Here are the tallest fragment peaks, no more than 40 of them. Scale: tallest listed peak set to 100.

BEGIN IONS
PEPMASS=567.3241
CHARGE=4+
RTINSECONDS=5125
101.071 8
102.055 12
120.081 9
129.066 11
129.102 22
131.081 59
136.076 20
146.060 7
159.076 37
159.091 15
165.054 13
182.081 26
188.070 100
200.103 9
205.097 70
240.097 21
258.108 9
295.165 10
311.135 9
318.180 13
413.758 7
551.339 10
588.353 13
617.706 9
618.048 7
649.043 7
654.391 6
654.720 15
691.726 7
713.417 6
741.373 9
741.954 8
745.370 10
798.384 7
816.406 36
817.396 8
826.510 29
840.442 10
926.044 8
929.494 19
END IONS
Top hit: SAEQAQGLLEKIATPKVKNQL
Confidence: 60%
Also possible: another sequence or form [40%]
Observed mass: 2265.267 Da
Ions assigned:
101.071,imm. Q
102.055,imm. E
131.081,a2+
159.076,b2+
413.758,y7++
551.339,y15+++
617.706,y17+++
826.510,y7+
926.044,y17++

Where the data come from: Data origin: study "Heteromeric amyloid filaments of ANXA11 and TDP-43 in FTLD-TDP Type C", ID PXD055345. Species of origin: Homo sapiens. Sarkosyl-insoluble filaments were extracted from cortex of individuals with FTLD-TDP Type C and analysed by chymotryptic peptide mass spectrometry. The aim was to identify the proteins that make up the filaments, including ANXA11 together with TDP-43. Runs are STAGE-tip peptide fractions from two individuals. Sample conditions: material: prefrontal cortex, sarkosyl-insoluble filament extract; clinical group: FTLD-TDP type C; extract: sarkosyl-insoluble, chymotrypsin digest; fraction: 2. Cleavage enzyme: chymotrypsin. The fragmentation method was HCD, and the measurements were made on Q Exactive Plus.